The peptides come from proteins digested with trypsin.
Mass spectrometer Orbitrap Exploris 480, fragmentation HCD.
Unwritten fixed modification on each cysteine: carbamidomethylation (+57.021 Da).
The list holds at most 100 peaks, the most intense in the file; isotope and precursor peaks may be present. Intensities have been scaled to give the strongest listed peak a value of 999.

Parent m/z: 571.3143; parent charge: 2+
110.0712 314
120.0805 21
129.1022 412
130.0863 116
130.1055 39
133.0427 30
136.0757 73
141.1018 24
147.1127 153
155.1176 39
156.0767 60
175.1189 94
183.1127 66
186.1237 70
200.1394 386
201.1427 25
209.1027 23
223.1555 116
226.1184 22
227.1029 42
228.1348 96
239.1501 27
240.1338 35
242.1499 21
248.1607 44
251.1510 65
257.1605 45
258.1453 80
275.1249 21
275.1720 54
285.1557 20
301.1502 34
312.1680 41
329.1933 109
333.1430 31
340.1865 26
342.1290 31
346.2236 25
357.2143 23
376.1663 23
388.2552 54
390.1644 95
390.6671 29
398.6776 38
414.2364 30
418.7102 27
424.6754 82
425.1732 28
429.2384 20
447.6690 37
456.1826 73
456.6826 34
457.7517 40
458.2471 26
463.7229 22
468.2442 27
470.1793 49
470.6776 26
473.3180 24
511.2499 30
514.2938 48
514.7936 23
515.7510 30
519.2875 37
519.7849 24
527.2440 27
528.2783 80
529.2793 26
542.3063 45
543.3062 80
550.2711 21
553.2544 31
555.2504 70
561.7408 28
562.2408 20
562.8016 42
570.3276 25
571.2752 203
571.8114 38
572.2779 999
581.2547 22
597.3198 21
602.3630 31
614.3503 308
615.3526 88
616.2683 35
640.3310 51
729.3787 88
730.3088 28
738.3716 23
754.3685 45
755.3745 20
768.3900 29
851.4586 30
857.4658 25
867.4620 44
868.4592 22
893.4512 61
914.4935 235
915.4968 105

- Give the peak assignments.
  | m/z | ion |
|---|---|
| 129.1022 | y1-H2O |
| 130.0863 | y1-NH3 |
| 130.1055 | y1-H2O 13C |
| 147.1127 | y1 |
| 200.1394 | a2 |
| 201.1427 | a2 13C |
| 228.1348 | b2 |
| 257.1605 | a3 |
| 258.1453 | y2-NH3 |
| 275.1720 | y2 |
| 285.1557 | b3 |
| 301.1502 | GKD internal |
| 340.1865 | PEI internal |
| 342.1290 | DPE internal |
| 388.2552 | y3 |
| 414.2364 | LGKD internal |
| 429.2384 | y7²⁺ |
| 457.7517 | y8²⁺ |
| 468.2442 | PEIQ internal |
| 511.2499 | b5-NH3 |
| 514.2938 | y9²⁺ |
| 514.7936 | y9²⁺ 13C |
| 528.2783 | b5 |
| 529.2793 | b5 13C |
| 562.8016 | prec-NH3²⁺ |
| 597.3198 | y5-NH3 |
| 614.3503 | y5 |
| 615.3526 | y5 13C |
| 729.3787 | y6 |
| 754.3685 | b7 |
| 755.3745 | b7 13C |
| 857.4658 | y7 |
| 867.4620 | b8 |
| 868.4592 | b8 13C |
| 914.4935 | y8 |
| 915.4968 | y8 13C |

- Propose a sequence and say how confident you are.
    NLGKDPEIQK [near certain]